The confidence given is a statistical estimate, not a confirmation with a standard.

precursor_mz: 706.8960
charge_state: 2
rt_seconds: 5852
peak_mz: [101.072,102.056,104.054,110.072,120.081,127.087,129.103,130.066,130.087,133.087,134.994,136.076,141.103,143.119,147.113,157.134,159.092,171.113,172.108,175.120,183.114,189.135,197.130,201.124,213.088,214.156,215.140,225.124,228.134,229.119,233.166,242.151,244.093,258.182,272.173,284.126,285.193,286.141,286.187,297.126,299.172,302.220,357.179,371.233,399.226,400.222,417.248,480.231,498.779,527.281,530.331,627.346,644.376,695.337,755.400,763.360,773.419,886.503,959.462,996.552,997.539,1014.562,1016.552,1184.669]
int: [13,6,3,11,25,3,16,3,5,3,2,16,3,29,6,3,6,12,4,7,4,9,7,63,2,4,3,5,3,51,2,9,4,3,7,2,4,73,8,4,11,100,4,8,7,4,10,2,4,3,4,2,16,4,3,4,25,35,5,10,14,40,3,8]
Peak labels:
ion	m/z
y1+ +R(me)	189.14
y2+ +I	302.22
y3+ +D	417.25
y4+ +I	530.33
y5+ +N	644.38
y6+ +E	773.42
y7+ +L	886.50
y8+ +Q	1014.56
y10+ +GI	1184.67
b2+ +DL	229.12
b3+ +G	286.14
b4+ +I	399.23
b5+ +Q	527.28
y1-NH3+	172.11
y2-NH3+	285.19
y3-NH3+	400.22
y5-NH3+	627.35
y6-H2O+	755.40
y8-NH3+	997.54
y8-H2O++	498.78
a2+	201.12
a4+	371.23
internal LG-CO	143.12
internal LG	171.11
internal IQ-CO	214.16
internal NI	228.13
internal IQ	242.15
internal EN	244.09
internal GIQ	299.17
internal LEN	357.18
immonium Q	101.07
immonium E	102.06
Interpretation: DLGIQLENIDIR(me) 90%
Modified residues: methylation on R12
Elemental formula: C61H105N17O21
Bond coverage: 10 of 11
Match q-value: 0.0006
Neutral mass: 1411.777 Da

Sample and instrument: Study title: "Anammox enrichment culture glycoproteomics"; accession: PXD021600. Species in the dataset: Candidatus Kuenenia stuttgartensis and Candidatus Brocadia sapporoensis. Recorded for this sample: material: enrichment culture biomass. The proteins were cleaved with trypsin. Acquisition: HCD on Q Exactive.